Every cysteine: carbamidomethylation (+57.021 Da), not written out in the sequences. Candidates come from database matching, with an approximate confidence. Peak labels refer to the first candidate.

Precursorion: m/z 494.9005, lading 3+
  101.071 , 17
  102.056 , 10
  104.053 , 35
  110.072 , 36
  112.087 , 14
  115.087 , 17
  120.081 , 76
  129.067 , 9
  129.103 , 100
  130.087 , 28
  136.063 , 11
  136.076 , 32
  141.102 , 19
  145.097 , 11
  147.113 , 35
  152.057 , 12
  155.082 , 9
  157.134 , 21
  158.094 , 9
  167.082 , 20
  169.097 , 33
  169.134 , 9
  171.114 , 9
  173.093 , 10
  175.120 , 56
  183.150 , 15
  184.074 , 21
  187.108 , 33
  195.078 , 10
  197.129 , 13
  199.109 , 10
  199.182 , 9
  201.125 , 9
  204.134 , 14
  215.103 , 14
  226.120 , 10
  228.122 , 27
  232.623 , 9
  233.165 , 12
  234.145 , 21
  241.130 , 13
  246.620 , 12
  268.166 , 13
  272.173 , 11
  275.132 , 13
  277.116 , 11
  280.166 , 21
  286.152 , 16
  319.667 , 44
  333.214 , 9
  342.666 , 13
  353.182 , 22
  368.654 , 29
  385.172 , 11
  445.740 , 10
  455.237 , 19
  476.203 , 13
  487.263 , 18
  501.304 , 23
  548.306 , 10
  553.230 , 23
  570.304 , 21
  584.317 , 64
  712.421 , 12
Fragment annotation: 101.071 [imm(Q)], 104.053 [imm(M)], 112.087 [imm(R-NH3)], 120.081 [imm(F)], 158.094 [y1-NH3], 175.120 [y1], 487.263 [y4], 584.317 [y5], 712.421 [y6]
Sequence: MDFS[Phospho]PIKPPQSR, probability 0.90
Modifications: phosphorylation on S4
Molecular formula: C62H100N17O21PS
Share of listed intensity explained: 23%
Backbone bonds with an ion: 4 of 11
Protein's organism: Neurospora crassa
Stretches of unproven order: M1-I6, P9-S11

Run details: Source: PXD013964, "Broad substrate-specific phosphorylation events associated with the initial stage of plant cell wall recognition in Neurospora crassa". The sample was sourced from Neurospora crassa. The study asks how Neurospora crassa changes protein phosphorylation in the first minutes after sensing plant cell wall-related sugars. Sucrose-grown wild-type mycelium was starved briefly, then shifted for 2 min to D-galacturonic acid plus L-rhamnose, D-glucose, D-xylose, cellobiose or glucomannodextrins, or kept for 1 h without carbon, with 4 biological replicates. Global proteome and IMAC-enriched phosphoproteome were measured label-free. Sample conditions: strain: FGSC 2489; genotype: wild type; medium: Vogel's salts, pre-grown on 2% sucrose; treatment: glucomannodextrins; dose: 2 mM; time: 2 minute; extract: IMAC phosphopeptide enrichment. Digestion: trypsin. The instrument used was Q Exactive.